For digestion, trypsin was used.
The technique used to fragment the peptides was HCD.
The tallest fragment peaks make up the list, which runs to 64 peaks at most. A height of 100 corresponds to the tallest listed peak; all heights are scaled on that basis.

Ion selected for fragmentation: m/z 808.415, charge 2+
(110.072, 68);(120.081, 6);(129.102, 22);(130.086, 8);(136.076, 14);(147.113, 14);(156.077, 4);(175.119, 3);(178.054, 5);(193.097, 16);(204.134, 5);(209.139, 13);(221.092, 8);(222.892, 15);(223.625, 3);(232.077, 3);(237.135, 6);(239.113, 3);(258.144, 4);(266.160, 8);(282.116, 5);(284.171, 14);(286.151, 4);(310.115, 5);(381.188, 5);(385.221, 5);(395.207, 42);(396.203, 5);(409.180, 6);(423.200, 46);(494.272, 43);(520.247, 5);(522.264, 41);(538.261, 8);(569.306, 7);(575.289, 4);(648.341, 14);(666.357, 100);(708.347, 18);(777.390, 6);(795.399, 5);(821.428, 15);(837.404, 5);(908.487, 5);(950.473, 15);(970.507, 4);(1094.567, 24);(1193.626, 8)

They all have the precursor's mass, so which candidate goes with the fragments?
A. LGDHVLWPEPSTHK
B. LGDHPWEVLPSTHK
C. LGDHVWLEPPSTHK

Best fit: C
The b and y ion matches total 10 for A, 7 for B and 14 for C.

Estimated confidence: 99%
Fragment matches:
147.113 → y1
284.171 → y2
385.221 → y3
569.306 → y5
666.357 → y6
795.399 → y7
908.487 → y8
1094.567 → y9
1193.626 → y10
423.200 → b4
522.264 → b5
708.347 → b6
821.428 → b7
950.473 → b8
129.102 → y1-H2O
130.086 → y1-NH3
266.160 → y2-H2O
648.341 → y6-H2O
777.390 → y7-H2O
258.144 → a3
395.207 → a4
494.272 → a5
209.139 → int(HV-CO)
237.135 → int(HV)
239.113 → int(TH)
310.115 → int(GDH)
409.180 → int(GDHV)
520.247 → int(PPSTH)
110.072 → imm. H